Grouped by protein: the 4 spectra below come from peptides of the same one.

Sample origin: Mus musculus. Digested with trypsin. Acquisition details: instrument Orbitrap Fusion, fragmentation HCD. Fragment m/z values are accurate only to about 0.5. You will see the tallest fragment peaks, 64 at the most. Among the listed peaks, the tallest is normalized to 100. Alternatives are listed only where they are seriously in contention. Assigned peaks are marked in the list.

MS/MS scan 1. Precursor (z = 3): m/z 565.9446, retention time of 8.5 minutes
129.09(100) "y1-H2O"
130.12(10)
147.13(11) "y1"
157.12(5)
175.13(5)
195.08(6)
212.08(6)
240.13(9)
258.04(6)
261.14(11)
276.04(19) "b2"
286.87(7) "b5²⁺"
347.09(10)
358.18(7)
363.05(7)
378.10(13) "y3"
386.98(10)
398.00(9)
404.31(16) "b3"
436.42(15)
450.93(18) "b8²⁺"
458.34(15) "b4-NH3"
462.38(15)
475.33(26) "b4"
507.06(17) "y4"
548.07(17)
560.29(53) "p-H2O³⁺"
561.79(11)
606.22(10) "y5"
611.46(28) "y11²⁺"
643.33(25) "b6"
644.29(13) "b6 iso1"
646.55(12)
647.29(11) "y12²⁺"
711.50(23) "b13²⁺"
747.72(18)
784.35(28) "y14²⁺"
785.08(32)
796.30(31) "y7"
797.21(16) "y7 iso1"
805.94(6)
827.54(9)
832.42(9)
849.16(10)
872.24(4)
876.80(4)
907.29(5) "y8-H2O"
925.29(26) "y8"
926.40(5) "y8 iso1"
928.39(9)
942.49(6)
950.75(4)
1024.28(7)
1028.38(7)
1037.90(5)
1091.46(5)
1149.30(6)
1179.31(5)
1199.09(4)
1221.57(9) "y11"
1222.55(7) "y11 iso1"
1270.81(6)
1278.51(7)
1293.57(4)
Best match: KFQAPAKESCVECQK (confidence 99%)

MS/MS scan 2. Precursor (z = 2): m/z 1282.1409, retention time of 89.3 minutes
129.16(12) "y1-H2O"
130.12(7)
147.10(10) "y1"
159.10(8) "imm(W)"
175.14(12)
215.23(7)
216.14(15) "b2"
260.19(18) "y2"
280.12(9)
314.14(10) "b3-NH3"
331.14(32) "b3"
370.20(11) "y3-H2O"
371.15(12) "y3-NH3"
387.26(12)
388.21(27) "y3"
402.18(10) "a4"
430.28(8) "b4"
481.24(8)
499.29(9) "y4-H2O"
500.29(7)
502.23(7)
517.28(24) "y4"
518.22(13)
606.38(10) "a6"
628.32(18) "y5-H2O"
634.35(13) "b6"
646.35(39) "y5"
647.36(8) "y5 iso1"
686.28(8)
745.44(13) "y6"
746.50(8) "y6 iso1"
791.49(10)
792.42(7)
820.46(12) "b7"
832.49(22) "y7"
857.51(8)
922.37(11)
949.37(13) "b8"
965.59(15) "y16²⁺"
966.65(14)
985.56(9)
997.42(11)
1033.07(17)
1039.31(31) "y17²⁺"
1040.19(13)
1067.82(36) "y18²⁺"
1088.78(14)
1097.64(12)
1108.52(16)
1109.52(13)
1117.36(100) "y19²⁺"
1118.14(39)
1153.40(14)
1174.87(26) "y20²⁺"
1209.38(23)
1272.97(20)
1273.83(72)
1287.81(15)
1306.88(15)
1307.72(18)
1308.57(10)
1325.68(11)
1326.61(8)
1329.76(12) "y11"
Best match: SQDVGFWEGEVVRELSVEEQIK (confidence 99%)

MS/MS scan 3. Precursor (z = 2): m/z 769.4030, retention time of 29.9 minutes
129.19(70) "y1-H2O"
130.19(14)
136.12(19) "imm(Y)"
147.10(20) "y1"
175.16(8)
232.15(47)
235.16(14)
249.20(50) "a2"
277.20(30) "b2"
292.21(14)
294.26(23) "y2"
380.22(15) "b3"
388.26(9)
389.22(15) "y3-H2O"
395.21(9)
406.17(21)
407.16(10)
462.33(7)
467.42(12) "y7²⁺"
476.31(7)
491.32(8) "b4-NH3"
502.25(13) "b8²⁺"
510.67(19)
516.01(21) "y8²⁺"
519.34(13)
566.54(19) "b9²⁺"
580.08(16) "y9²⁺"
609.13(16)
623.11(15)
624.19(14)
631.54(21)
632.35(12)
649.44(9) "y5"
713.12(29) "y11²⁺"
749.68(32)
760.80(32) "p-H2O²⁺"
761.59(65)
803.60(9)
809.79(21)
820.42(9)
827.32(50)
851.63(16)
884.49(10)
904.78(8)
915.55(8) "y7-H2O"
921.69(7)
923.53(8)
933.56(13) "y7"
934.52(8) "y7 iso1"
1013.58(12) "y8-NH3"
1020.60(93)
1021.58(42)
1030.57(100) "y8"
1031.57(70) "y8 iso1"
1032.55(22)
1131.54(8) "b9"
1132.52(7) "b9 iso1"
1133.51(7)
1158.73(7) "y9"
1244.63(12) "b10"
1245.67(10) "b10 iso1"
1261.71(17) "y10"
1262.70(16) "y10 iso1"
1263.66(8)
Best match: IYCKPHFNQLFK (confidence 99%)

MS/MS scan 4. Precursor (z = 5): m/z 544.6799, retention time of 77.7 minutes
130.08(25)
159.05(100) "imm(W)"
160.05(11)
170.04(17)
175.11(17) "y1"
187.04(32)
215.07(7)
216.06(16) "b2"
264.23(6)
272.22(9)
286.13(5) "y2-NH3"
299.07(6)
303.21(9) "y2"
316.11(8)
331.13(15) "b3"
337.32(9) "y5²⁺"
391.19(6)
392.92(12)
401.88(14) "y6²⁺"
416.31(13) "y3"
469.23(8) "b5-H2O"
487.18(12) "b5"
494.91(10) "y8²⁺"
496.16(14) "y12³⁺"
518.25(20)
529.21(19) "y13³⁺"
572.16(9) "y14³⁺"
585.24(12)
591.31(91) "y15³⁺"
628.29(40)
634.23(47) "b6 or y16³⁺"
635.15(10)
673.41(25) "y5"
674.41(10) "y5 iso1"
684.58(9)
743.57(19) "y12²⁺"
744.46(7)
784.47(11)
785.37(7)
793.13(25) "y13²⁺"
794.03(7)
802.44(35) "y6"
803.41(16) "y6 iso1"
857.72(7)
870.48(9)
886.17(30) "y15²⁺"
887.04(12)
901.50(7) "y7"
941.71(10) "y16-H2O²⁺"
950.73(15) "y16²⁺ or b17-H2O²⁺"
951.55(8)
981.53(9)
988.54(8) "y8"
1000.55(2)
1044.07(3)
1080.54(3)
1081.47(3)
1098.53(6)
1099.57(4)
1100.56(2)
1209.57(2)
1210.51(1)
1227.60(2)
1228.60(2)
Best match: SQDVGFWEGEVVRELSVEEQIKR (confidence 99%)

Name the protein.
LIM domain and actin-binding protein 1 (Lima1, Q9ERG0).

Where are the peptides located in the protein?
KFQAPAKESCVECQK (379-393), IYCKPHFNQLFK (434-445), SQDVGFWEGEVVRELSVEEQIK (720-741), SQDVGFWEGEVVRELSVEEQIKR (720-742).

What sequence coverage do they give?
Coverage = 50/753 residues = 7%.